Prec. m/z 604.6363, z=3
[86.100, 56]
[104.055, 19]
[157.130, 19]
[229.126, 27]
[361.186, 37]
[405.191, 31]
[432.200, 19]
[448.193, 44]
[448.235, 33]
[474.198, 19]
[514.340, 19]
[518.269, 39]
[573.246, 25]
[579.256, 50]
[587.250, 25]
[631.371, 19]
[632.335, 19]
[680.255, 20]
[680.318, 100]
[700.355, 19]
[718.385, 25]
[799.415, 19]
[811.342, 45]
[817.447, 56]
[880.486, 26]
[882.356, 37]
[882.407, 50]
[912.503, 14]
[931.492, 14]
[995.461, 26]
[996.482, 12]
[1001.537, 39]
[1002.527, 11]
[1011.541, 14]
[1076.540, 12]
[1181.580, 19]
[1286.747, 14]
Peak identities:
y3 +GER	361.186
y5 +MS	579.256
y6 +T	680.318
y7 +M	811.342
y9 +LA	995.461
y11 +SV	1181.580
b5	518.269
b7 +IS	718.385
b8 +V	817.447
y10-18	1076.540
b7-18	700.355
b9-18	912.503
immonium M	104.055
Match: FAADIISVLAMTMSGER, probability 90%
Mods: none | Chemical formula: C78H130N20O25S2 | Theoretical neutral mass: 1810.8957 Da | Intensity explained: 43% | Backbone bonds with an ion: 8 of 16 | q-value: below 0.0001 | Source protein: 26S proteasome non-ATPase regulatory subunit 2 (PSMD2, Q13200) | Residues: 121-137

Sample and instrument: Organism(s): Homo sapiens. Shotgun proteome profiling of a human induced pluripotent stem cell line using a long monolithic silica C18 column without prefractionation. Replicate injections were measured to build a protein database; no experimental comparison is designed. Sample conditions: material: induced pluripotent stem cells; strain: 32R1-P32. Enzyme used for proteolysis: trypsin. Measurements were performed with TripleTOF 5600 as the instrument.